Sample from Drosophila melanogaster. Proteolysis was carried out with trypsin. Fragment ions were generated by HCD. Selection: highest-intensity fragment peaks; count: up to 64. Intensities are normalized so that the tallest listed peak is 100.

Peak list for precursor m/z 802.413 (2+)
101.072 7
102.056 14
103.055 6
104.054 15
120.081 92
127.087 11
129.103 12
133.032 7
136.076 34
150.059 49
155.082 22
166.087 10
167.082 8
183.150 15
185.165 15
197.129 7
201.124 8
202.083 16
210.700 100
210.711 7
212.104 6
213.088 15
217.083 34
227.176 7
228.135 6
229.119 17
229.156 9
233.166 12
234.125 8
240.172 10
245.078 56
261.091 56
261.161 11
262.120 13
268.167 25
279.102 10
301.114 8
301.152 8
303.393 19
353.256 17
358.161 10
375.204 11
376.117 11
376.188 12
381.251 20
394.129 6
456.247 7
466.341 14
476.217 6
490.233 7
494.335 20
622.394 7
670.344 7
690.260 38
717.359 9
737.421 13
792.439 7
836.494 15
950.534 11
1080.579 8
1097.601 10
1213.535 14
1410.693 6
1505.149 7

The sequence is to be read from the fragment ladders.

The precursor is at m/z 802.413, its charge is 2+, and its neutral mass is 1602.811 Da.

Reading from the C-terminal end, the y series starts at water plus a proton (19.018):
y1 150.059: +131.041 = M
y2 279.102: +129.043 = E
y3 394.129: +115.027 = D
Remainder from the last y ion to MH+: 1209.69 = a stretch that the mass alone does not identify

The b series goes from the N-terminus, and its starting value is a proton (1.007):
b2 155.082: +154.075 = a gap consistent with G + P
b3 268.167: +113.085 = L/I
b4 381.251: +113.084 = L/I
b5 494.335: +113.084 = L/I
b6 622.394: +128.059 = Q
b7 737.421: +115.027 = D
b8 836.494: +99.073 = V
b9 950.534: +114.040 = N
b10 1097.601: +147.067 = F

The complement of y 394.129 lies 113.10 from b 1097.601: L/I

Reading, N- to C-terminus: <154.075>LLLQDVNFLDEM (unresolved stretches are given as masses). Read L as L or I.

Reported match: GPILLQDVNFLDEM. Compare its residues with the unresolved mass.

The gap of 154.075 is GP, calculated 154.074.
Total: 1602.796 Da calculated, 1602.811 Da from the precursor.

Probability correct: 0.99
What each peak is: {"150.059": "y1", "279.102": "y2", "394.129": "y3", "155.082": "b2", "268.167": "b3", "381.251": "b4", "494.335": "b5", "622.394": "b6", "737.421": "b7", "836.494": "b8", "950.534": "b9", "1097.601": "b10", "261.091": "y2-H2O", "376.117": "y3-H2O", "1080.579": "b10-NH3", "127.087": "a2", "240.172": "a3", "353.256": "a4", "466.341": "a5", "358.161": "LDE internal", "375.204": "NFL internal", "376.188": "FLD internal", "456.247": "LQDV internal", "476.217": "DVNF internal", "490.233": "NFLD internal", "101.072": "immonium Q", "102.056": "immonium E", "104.054": "immonium M", "120.081": "immonium F"}